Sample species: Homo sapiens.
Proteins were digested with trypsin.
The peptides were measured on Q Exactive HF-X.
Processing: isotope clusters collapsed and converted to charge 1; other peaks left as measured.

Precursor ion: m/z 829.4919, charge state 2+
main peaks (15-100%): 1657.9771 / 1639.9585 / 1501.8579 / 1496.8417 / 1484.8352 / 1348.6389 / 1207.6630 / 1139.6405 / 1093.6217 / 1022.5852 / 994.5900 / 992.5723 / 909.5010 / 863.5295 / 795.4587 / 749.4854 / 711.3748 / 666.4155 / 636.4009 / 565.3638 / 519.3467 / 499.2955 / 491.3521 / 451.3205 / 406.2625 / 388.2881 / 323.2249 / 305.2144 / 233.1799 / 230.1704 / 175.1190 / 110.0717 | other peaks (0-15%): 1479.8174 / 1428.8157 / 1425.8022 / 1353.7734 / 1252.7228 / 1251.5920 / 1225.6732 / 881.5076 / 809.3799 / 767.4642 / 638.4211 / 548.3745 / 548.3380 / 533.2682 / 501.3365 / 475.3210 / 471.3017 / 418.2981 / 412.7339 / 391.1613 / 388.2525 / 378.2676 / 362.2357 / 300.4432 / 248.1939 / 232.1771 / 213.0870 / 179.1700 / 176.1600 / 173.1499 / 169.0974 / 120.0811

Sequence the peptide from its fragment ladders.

Precursor m/z = 829.4919, charge = 2+, neutral mass = 1656.969 Da.

y ions in order from the C-terminus, measured from water plus a proton (19.018):
y1 451.3205: +432.3027 = K(+304.21)
y2 565.3638: +114.0433 = N
y3 636.4009: +71.0371 = A
y4 749.4854: +113.0845 = L/I
y5 863.5295: +114.0441 = N
y6 992.5723: +129.0428 = E
y7 1139.6405: +147.0682 = F
y8 1252.7228: +113.0823 = L/I
How far from the last y ion to MH+? 405.25 = T with the terminal +304.21

With a proton (1.007) as the starting point, the b ladder from the N-terminus reads:
b1 406.2625: +405.2552 = T with the terminal +304.21
b2 519.3467: +113.0842 = L/I
b3 666.4155: +147.0688 = F
b4 795.4587: +129.0432 = E
b5 909.5010: +114.0423 = N
b6 1022.5852: +113.0842 = L/I
b7 1093.6217: +71.0365 = A
b8 1207.6630: +114.0413 = N
From the final b ion to the full peptide (MH+, water subtracted): 432.30 = K(+304.21)

Match = (tmtpro)-TIFENLANK(tmtpro), mass (calc.) = 1656.970 Da. These steps cannot tell L from I.

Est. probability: 0.99
Annotated peaks:
| m/z | ion |
|---|---|
| 120.08 | immonium F |
| 305.21 | whole tag |
| 378.27 | a1 |
| 391.16 | int. FEN |
| 406.26 | b1 |
| 451.32 | y1 |
| 491.35 | a2 |
| 501.34 | b2-H2O |
| 519.35 | b2 |
| 548.34 | y2-NH3 |
| 565.36 | y2 |
| 636.40 | y3 |
| 638.42 | a3 |
| 666.42 | b3 |
| 749.49 | y4 |
| 767.46 | a4 |
| 795.46 | b4 |
| 863.53 | y5 |
| 881.51 | a5 |
| 909.50 | b5 |
| 992.57 | y6 |
| 994.59 | a6 |
| 1022.59 | b6 |
| 1093.62 | b7 |
| 1139.64 | y7 |
| 1207.66 | b8 |
| 1252.72 | y8 |
| 1657.98 | p |